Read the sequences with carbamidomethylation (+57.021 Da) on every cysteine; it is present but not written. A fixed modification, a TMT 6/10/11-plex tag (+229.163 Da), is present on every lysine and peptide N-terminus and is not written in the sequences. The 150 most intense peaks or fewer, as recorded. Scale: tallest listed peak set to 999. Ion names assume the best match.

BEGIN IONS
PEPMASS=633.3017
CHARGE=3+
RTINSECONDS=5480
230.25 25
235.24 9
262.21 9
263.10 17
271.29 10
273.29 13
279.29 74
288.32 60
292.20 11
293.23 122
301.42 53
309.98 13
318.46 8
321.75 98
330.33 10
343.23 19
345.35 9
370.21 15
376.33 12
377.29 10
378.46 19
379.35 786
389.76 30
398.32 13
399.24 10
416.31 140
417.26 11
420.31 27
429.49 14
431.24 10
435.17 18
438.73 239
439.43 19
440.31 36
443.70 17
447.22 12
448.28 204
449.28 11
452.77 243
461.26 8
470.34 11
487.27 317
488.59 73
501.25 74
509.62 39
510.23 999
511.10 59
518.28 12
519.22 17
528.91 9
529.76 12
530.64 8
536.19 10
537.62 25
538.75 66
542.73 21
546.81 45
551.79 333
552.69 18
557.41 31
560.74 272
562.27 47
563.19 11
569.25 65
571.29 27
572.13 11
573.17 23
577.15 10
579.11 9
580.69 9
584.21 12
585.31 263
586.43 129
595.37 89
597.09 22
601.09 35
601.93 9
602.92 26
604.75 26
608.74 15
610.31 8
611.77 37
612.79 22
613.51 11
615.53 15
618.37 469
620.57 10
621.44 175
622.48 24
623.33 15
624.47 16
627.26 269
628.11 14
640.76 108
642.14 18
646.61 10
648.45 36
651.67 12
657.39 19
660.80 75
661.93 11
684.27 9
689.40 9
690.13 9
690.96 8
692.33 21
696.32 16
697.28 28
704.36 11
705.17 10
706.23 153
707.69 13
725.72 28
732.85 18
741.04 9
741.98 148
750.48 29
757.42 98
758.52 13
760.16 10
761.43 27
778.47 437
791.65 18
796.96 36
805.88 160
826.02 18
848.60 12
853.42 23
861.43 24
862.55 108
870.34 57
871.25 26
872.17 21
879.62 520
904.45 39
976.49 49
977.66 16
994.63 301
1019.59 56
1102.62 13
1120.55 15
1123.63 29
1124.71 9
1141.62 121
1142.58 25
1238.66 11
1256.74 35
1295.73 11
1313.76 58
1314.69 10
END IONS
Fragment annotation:
y2+ +LR: 288.32
y3+ +Q: 416.31
y4+ +A: 487.27
y5+ +M: 618.37
y6+ +C: 778.47
y6++: 389.76
y7+ +T: 879.62
y7++: 440.31
y8+ +D: 994.63
y9+ +F: 1141.62
y9++: 571.29
y10+ +D: 1256.74
y11+ +G: 1313.76
b1+ +A: 301.42
b2+ +F: 448.28
b3+ +H: 585.31
b3++: 293.23
b4++ +G: 321.75
b5+ +D: 757.42
b5++: 379.35
b6+ +F: 904.45
b6++: 452.77
b7+ +D: 1019.59
b7++: 510.23
b8++ +T: 560.74
b9++ +C: 640.76
b10++ +M: 706.23
b11++ +A: 741.98
b12++ +Q: 805.88
b13++ +L: 862.55
y6-NH3+: 761.43
b8-H2O++: 551.79
a2+: 420.31
a3+: 557.41
prec-H2O+++: 627.26
y3+ isotope: 417.26
b2+ isotope: 449.28
b3+ isotope: 586.43
b5+ isotope: 758.52
y9+ isotope: 1142.58
y11+ isotope: 1314.69
Best candidate: AFHGDFDTCMAQLR
Certainty: 99%
Modified residues: only the fixed ones | Formula: C79[13C]4H125N22[15N]O24S2 | Calculated mass: 1896.8814 Da | Precursor mass error: +1.0 ppm | Taxon: Paratrimastix pyriformis | Neutral mass: 1896.883 Da

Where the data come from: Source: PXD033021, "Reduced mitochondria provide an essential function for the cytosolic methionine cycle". Species sampled: Paratrimastix pyriformis. Experimental condition: material: cells; tmt channels: differential centrifugation subcellular fractions (LOPIT). Cleavage enzyme: trypsin. These are CID spectra acquired on Orbitrap Fusion. Expect fragment mass errors of up to 0.5 m/z.